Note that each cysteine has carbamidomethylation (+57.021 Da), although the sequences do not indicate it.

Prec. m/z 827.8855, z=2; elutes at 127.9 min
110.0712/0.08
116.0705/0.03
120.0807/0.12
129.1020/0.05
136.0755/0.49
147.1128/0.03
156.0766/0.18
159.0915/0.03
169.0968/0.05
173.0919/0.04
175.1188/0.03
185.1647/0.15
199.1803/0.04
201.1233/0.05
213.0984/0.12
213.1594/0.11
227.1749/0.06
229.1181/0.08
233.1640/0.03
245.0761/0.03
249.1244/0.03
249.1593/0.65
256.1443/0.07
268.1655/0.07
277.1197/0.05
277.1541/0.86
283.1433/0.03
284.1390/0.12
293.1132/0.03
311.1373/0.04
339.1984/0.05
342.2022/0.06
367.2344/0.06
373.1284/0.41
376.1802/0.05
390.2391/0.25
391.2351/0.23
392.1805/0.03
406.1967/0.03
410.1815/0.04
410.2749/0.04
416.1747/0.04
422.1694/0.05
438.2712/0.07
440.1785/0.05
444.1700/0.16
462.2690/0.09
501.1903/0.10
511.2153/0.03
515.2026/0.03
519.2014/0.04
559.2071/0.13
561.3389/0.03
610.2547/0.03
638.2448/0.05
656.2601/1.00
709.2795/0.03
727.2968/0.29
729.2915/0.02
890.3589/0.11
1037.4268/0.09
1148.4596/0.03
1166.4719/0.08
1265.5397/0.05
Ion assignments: imm H = 110.0712 | imm F = 120.0807 | imm Y = 136.0755 | y1 = 156.0766 | imm W = 159.0915 | int. AP = 169.0968 | int. LV-CO = 185.1647 | int. LL-CO = 199.1803 | int. VE-CO = 201.1233 | y2 = 213.0984 | int. LV = 213.1594 | int. LL = 227.1749 | int. VE = 229.1181 | int. EF-CO = 249.1244 | a2 = 249.1593 | int. PW-CO = 256.1443 | int. EF = 277.1197 | b2 = 277.1541 | int. FY-CO = 283.1433 | int. PW = 284.1390 | int. FY = 311.1373 | int. LVE = 342.2022 | y3 = 373.1284 | b3 = 390.2391 | int. EFY-H2O = 422.1694 | int. EFY = 440.1785 | int. PWC = 444.1700 | int. PWCG = 501.1903 | int. EFYA = 511.2153 | int. APWC = 515.2026 | y4 = 559.2071 | y5 = 656.2601 | y6 = 727.2968 | y7 = 890.3589 | y8 = 1037.4268 | y9-H2O = 1148.4596 | y9 = 1166.4719 | y10 = 1265.5397
Proposed peptide: YLLVEFYAPWCGH, probability 0.99
Backbone bonds with an ion: 11 of 12
Neutral mass: 1653.756 Da

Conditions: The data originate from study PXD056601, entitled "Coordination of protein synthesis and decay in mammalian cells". This sample is of Mus musculus origin. The proteins underwent trypsin digestion. Spectra were acquired by HCD fragmentation; the instrument was Orbitrap Exploris 480.